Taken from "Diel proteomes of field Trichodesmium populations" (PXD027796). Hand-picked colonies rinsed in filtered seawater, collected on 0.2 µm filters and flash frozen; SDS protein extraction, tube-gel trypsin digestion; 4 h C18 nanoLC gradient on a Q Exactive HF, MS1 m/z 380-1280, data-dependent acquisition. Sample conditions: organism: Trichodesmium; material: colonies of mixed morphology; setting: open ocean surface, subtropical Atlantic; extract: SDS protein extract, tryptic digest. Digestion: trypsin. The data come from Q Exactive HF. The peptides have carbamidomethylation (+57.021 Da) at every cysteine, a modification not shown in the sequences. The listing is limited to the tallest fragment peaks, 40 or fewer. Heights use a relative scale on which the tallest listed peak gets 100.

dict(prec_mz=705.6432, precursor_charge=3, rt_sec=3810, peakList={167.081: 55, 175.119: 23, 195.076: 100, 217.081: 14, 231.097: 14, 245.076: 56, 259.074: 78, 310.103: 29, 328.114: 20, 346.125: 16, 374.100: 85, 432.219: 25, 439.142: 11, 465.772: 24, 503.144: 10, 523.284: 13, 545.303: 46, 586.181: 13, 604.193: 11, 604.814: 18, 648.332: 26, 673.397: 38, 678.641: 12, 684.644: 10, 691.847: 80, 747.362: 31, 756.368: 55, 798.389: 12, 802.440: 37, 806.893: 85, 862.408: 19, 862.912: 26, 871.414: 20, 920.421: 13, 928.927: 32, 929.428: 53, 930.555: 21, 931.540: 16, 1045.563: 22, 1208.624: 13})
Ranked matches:
1. (pyro)-QM(ox)EETDSSYDKEKLQER (confidence 0.99)
PTMs: cyclisation to pyroglutamate on the N-terminus and oxidation on M2
Elemental formula: C86H135N23O37S
Precursor mass error: -1.5 ppm
Bond coverage: 11 of 16
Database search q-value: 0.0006
Measured neutral mass: 2113.908 Da
Peak assignments: y1 = 175.119, y3 = 432.219, y4 = 545.303, y5 = 673.397, y6 = 802.440, y7(2+) = 465.772, y8 = 1045.563, y8(2+) = 523.284, y9 = 1208.624, y9(2+) = 604.814, y10(2+) = 648.332, y11(2+) = 691.847, y15(2+) = 928.927, b2 = 259.074, y15-NH3(2+) = 920.421, b2-CH4SO = 195.076, ETD-H2O internal = 328.114, ETD internal = 346.125, y15(2+) 13C = 929.428